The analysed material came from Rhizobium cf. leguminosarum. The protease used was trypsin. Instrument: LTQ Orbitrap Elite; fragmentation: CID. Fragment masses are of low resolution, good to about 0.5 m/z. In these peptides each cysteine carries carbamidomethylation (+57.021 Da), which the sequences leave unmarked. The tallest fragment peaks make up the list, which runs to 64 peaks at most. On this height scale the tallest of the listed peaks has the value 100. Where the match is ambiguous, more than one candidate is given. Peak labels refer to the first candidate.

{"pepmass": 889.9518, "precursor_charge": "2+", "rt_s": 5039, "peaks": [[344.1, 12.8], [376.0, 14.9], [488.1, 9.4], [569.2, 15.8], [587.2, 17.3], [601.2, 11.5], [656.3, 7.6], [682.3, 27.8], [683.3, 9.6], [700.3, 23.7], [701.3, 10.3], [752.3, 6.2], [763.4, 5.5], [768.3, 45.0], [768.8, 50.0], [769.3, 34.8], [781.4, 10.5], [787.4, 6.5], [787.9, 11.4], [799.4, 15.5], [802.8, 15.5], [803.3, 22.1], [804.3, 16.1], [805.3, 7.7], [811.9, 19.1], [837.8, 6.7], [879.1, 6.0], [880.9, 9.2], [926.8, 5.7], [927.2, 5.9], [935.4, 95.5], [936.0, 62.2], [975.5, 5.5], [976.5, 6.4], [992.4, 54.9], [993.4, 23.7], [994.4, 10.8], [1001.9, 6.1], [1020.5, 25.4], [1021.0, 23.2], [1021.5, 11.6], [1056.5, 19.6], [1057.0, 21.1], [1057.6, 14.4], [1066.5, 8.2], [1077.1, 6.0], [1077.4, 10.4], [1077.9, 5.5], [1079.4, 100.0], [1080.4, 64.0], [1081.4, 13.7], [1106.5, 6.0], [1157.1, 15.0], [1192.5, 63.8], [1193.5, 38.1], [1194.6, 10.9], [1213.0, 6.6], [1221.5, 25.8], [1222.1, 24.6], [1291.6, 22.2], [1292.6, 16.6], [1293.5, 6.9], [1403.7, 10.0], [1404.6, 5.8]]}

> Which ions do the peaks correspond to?
  376.0 y4
  488.1 b5
  569.2 b6-18
  587.2 b6
  682.3 b7-18
  683.3 b7-18 isotope
  700.3 b7
  701.3 b7 isotope
  768.8 y15^2+
  804.3 y8
  805.3 y8 isotope
  811.9 y16^2+
  880.9 precursor-18^2+
  935.4 y9
  975.5 b10
  992.4 y10
  993.4 y10 isotope
  1079.4 y11
  1080.4 y11 isotope
  1192.5 y12
  1193.5 y12 isotope
  1291.6 y13
  1292.6 y13 isotope
  1403.7 b14
  1404.6 b14 isotope

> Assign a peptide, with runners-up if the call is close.
VGSPFVISGMEEAVTAGK (99%)

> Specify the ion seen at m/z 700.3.
m/z 700.3, ion b7, the first 7 residues (VGSPFVI), charge 1+.

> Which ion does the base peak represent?
Ion: y11. m/z: 1079.4. Corresponds to the last 11 residues (SGMEEAVTAGK), charge 1+.